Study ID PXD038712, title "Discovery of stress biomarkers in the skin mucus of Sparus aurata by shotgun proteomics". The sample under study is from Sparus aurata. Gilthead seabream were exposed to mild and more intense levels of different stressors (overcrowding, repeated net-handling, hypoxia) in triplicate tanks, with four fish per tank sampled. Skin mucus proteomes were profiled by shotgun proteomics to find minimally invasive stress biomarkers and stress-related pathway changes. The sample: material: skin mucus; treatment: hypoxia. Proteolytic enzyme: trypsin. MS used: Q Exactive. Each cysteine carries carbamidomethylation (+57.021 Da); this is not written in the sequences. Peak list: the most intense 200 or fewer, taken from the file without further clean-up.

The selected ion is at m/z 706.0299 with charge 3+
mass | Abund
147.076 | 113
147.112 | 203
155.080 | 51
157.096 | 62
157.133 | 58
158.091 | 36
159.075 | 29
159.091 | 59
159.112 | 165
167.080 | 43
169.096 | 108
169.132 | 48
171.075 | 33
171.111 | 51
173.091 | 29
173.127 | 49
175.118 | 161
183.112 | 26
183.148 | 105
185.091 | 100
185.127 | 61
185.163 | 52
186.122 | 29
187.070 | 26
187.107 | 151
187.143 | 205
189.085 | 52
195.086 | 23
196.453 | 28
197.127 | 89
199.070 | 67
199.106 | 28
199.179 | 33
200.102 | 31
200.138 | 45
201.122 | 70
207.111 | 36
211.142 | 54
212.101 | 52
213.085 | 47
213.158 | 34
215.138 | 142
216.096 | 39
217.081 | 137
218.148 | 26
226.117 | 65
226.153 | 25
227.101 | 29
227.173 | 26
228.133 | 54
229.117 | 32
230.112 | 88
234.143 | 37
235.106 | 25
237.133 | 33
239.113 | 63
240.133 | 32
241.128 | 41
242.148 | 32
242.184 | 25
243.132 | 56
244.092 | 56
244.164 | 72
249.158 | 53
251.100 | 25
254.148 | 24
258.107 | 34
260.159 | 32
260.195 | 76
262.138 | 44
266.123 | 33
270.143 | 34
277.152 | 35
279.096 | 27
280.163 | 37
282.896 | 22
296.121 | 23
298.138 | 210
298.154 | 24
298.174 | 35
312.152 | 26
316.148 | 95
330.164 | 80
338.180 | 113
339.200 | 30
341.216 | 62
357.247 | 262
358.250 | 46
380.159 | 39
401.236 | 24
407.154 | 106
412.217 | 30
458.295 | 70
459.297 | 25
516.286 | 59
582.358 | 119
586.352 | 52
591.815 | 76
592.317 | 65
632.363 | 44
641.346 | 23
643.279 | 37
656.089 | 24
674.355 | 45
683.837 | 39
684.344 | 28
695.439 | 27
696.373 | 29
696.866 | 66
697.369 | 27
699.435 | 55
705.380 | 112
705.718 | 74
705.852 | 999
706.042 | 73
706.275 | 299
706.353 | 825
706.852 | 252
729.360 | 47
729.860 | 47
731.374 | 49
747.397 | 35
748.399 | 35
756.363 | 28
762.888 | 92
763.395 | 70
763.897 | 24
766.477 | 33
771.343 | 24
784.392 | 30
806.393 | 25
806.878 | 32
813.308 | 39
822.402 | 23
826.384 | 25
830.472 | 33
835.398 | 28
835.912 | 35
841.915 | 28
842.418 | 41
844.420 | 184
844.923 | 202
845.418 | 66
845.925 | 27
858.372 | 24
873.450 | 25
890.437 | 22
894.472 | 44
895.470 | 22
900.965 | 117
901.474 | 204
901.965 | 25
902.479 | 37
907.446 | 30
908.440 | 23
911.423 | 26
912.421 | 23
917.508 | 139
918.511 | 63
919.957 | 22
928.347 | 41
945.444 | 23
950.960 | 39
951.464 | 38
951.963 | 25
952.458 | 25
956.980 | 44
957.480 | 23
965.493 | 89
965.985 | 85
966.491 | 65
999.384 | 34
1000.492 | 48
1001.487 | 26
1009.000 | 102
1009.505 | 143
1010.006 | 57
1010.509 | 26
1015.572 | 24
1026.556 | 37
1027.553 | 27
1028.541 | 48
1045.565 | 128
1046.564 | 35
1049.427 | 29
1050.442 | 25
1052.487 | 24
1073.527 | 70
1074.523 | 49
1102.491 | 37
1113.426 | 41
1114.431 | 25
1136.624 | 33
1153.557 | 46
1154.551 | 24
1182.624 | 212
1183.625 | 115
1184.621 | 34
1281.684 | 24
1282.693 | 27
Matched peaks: y1+ (147.112) | a2+ (159.112) | b2-H2O+ (169.096) | b2+ (187.107) | y2-H2O+ (242.184) | y2+ (260.195) | b3-H2O+ (298.138) | int SEI-H2O (312.152) | b3+ (316.148) | int SEI (330.164) | y6-H2O++ (341.216) | y3+ (357.247) | y3+ isotope (358.250) | int YDQ (407.154) | y4+ (458.295) | y4+ isotope (459.297) | y5+ (586.352) | y10++ (591.815) | y10++ isotope (592.317) | y11++ (641.346) | y12-H2O++ (696.373) | y12-NH3++ (696.866) | y12-NH3++ isotope (697.369) | y6+ (699.435) | y13++ (762.888) | y13++ isotope (763.395) | y13++ 2nd isotope (763.897) | y7+ (830.472) | y14-NH3++ (835.912) | y14++ (844.420) | y14++ isotope (844.923) | y14++ 2nd isotope (845.418) | y14++ 3rd isotope (845.925) | y15++ (900.965) | y15++ isotope (901.474) | y8+ (917.508) | y8+ isotope (918.511) | y16-NH3++ (956.980) | y16-NH3++ isotope (957.480) | y16++ (965.493) | y17-NH3++ (1000.492) | y17++ (1009.000) | y17++ isotope (1009.505) | y17++ 2nd isotope (1010.006) | y17++ 3rd isotope (1010.509) | y9-NH3+ (1028.541) | y9+ (1045.565) | y9+ isotope (1046.564) | y10+ (1182.624) | y10+ isotope (1183.625) | y10+ 2nd isotope (1184.621) | y11+ (1281.684) | y11+ isotope (1282.693)
Top hit: VSEIYDQVHQSMIQTPIK
Conf.: firm, 99%
PTMs: none; Mass error: +0.4 ppm; Matched intensity: 34%; Cleavages seen: 16 of 17; From protein: Rhophilin, Rho GTPase binding protein 2 (RHPN2, A0A671TLT5); Position in protein: 316-333; Measured neutral mass: 2115.068 Da; Stretches of unproven order: D6-Q7